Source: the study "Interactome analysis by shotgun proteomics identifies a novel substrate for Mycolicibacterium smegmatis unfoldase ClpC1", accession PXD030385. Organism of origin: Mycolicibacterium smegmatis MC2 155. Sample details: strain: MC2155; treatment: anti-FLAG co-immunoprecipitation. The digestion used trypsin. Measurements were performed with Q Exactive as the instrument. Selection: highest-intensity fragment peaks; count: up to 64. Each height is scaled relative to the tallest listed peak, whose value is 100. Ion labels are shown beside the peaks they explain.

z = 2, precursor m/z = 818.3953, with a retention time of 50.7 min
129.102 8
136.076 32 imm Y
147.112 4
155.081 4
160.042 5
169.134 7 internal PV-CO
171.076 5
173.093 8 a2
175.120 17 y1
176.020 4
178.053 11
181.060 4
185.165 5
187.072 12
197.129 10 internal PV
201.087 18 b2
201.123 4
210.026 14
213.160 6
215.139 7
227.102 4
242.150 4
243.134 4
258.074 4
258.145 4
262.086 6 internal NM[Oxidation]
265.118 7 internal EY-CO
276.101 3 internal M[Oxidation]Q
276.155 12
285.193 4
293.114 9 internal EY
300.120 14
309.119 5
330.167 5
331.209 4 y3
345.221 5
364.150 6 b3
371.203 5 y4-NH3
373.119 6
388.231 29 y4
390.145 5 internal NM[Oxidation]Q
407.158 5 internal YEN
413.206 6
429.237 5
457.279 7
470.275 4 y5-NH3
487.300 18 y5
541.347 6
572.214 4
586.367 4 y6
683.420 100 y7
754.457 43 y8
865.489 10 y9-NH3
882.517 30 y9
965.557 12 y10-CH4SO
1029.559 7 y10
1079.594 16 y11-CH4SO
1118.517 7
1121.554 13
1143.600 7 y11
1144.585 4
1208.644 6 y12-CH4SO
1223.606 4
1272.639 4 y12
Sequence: AEYENM[Oxidation]QAPVVGGVR [near certain, 99%]
PTMs: oxidation on M6
Formula: C69H110N20O24S
Backbone bonds with an ion: 12 of 14
Species: Mycolicibacterium smegmatis
Observed mass: 1634.776 Da